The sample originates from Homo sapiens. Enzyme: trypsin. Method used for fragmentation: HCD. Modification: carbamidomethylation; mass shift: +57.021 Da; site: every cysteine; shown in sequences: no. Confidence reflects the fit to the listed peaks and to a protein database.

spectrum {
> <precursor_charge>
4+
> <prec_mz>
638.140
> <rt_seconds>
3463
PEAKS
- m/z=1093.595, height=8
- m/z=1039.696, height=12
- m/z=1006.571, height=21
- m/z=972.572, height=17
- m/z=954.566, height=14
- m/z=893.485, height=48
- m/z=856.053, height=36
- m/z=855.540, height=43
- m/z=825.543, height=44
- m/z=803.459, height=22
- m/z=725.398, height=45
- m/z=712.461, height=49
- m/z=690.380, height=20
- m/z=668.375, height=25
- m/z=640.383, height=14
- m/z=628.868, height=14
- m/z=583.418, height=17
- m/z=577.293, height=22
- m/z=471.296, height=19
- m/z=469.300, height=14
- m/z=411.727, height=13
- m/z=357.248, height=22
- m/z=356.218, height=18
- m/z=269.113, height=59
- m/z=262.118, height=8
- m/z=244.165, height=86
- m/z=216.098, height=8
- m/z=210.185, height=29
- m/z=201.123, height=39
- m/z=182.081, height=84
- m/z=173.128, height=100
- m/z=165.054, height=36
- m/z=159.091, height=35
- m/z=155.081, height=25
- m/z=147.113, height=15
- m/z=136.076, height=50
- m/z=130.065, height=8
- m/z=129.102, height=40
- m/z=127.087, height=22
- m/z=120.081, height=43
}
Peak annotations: y1 147.11, y2 244.17, y3 357.25, y5 583.42, y6 712.46, y7 825.54, y1-H2O 129.10
Top hit: [Carbamyl]-EVLDASKALLGRLTTLIELLLPK (probable)
Chemical formula: C116H205N29O34
Intensity explained: 22%